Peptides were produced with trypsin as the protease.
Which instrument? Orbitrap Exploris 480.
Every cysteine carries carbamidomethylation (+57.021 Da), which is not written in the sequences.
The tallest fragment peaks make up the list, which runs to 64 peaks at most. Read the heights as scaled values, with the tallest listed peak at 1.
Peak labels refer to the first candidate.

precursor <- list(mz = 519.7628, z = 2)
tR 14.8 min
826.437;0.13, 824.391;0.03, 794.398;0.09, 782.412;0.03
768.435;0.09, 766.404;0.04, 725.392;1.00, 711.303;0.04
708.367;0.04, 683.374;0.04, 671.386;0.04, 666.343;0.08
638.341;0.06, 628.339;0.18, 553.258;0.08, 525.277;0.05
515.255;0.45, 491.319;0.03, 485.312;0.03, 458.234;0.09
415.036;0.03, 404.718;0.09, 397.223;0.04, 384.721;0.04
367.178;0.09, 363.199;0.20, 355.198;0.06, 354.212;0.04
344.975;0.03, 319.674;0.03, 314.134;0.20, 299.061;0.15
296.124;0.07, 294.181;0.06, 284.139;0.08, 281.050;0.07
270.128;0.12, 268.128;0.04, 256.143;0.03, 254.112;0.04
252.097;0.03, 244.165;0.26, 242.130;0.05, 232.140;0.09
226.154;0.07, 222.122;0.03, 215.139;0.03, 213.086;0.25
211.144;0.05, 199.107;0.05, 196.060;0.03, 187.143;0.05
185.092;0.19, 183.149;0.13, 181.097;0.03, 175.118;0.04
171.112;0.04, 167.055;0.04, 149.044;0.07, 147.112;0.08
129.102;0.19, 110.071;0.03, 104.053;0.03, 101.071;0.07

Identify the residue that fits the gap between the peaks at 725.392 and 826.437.
Observed difference: 101.045. Matching residue: threonine (T). Residue mass: 101.048.

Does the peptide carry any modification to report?
Modifications to report: none.

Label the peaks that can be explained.
m/z 175.118: y1 +R
m/z 232.140: y2 +G
m/z 458.234: y4 +PE
m/z 515.255: y5 +G
m/z 628.339: y6 +L
m/z 725.392: y7 +P
m/z 363.199: y7(2+)
m/z 826.437: y8 +T
m/z 213.086: b2 +DP
m/z 314.134: b3 +T
m/z 708.367: y7-NH3
m/z 404.718: y8-H2O(2+)
m/z 296.124: b3-H2O
m/z 185.092: a2
m/z 171.112: internal LG
m/z 181.097: internal PT-H2O
m/z 183.149: internal PL-CO
m/z 199.107: internal PT
m/z 211.144: internal PL

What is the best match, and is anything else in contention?
DPTPLGPEGR
Confidence: very strong, 99%
Close rivals: nothing close

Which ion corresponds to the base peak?
m/z: 725.392 | Ion: y7 | Description: the last 7 residues (PLGPEGR), charge 1+

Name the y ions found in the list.
y1, y2, y4, y5, y6, y7 and y8.

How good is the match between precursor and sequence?
Calculated m/z: 519.7644; error: -3.0 ppm.